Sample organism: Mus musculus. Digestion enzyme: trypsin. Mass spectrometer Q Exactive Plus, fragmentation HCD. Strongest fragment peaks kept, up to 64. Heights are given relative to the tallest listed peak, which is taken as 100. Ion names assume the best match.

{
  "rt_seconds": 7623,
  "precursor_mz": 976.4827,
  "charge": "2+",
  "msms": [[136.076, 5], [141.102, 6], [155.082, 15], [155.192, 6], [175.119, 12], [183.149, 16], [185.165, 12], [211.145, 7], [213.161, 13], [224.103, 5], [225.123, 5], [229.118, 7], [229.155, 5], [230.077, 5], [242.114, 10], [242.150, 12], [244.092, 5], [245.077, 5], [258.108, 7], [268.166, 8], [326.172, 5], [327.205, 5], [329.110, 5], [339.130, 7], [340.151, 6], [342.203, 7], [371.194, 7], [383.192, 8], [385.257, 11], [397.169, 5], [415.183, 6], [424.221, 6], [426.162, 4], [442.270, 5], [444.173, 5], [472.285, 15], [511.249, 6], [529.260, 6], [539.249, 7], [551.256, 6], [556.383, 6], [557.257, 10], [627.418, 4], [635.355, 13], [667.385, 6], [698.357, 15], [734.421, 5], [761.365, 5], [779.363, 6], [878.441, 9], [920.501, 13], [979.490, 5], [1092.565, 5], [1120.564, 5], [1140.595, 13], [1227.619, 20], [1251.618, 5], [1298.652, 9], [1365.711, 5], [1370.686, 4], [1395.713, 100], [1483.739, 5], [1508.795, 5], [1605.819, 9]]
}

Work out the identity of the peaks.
{"1395.713": "y_12", "1227.619": "y_10", "183.149": "internal PL-CO", "698.357": "y_12++", "155.082": "internal GP", "472.285": "y_4", "920.501": "y_7", "1140.595": "y_9", "635.355": "y_5", "175.119": "y_1", "385.257": "y_3", "557.257": "b_6", "242.114": "internal SGP", "1298.652": "y_11", "268.166": "internal GPL", "539.249": "b_6-H2O", "211.145": "internal PL", "529.260": "a_6", "1508.795": "y_13", "136.076": "imm Y", "444.173": "b_5", "734.421": "y_6", "224.103": "internal SGP-H2O", "329.110": "b_4-H2O", "426.162": "b_5-H2O"}

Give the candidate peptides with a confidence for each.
{"DSSGPLPASGYWVYSPIR": "secure"}
Probably mixed in: LQEVLDYLTNSASLQMK (2+, m/z 977.01): b_2 242.150, b_3 371.194, y_8 878.441, y_9 979.490, y_13 1483.739